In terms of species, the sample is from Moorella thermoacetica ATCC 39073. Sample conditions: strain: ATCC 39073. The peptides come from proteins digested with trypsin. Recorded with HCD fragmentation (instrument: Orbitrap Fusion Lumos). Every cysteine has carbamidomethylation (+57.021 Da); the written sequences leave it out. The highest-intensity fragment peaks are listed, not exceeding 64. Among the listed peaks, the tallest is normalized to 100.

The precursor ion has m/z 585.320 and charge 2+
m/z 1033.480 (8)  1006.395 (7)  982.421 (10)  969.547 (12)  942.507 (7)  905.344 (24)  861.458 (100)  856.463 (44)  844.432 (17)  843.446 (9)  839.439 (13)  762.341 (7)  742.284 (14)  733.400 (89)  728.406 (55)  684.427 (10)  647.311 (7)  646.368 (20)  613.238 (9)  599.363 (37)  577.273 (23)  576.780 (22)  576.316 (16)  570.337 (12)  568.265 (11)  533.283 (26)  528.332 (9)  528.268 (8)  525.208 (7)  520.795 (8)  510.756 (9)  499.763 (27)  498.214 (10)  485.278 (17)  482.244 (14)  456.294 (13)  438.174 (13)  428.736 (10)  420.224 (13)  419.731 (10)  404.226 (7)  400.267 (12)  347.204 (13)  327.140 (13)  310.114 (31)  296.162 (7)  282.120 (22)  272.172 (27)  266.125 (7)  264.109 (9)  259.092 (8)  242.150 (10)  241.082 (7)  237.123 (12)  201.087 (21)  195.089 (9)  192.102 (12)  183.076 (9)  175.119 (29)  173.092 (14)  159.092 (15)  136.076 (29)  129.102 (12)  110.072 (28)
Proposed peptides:
1. EALQEAQKPR (0.99)
Modifications: none
Formula: C49H84N16O17
Monoisotopic mass: 1168.6200 Da
Explained intensity: 31%
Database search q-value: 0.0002
Termini: one end was not made by the enzyme
Annotated peaks: 175.12 [y1 +R]; 272.17 [y2 +P]; 400.27 [y3 +K]; 599.36 [y5 +AQ]; 728.41 [y6 +E]; 856.46 [y7 +Q]; 428.74 [y7++]; 969.55 [y8 +L]; 485.28 [y8++]; 520.80 [y9++ +A]; 201.09 [b2 +EA]; 839.44 [y7-NH3]; 419.73 [y7-H2O++]; 420.22 [y7-NH3++]; 183.08 [b2-H2O]; 296.16 [b3-H2O]; 173.09 [a2]; 576.32 [prec-H2O++]